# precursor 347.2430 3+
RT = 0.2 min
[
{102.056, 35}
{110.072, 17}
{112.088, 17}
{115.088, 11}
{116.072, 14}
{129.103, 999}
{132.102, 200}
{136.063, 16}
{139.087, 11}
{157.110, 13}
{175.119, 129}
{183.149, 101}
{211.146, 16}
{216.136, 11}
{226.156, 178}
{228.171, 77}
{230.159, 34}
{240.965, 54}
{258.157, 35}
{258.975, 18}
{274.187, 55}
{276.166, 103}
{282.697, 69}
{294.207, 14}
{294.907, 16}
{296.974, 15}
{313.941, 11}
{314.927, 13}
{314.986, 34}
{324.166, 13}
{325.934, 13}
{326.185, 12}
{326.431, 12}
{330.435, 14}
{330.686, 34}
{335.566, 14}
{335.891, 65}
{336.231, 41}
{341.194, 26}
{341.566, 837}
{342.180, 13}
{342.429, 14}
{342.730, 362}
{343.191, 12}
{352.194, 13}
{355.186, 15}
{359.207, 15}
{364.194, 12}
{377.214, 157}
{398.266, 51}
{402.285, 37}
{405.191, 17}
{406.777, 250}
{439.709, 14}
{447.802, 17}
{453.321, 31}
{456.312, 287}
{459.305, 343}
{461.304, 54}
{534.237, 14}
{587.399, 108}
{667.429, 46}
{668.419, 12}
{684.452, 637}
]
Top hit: KVKPKGKVR
Estimated probability: 99%
Other candidates: none close
Mods: none; Molecular formula: C47H90N16O10; Precursor mass error: +4.4 ppm; Share of listed intensity explained: 60%; Organism: Homo sapiens; Observed mass: 1038.707 Da; Residues whose order the peaks leave open: none
Assigned peaks: 112.088 = Imm-R-NH3 | 157.110 = y1-H2O | 175.119 = y1 | 211.146 = b2-NH3 | 226.156 = int. KP | 228.171 = b2 | 274.187 = y2 | 282.697 = b5-NH3²⁺ | 294.207 = y5²⁺ | 341.566 = precursor-NH3³⁺ | 342.730 = y6²⁺ | 398.266 = y7-NH3²⁺ | 402.285 = y3 | 406.777 = y7²⁺ | 447.802 = y8-NH3²⁺ | 453.321 = b4 | 456.312 = y8²⁺ | 459.305 = y4 | 587.399 = y5 | 667.429 = y6-NH3 | 684.452 = y6

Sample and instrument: Sample organism: Homo sapiens. Sample conditions: strain: HCC1143; material: cells; extract: HLA class I bound peptides (immunoprecipitation); method: Q Exactive. Ion dissociation was performed by HCD.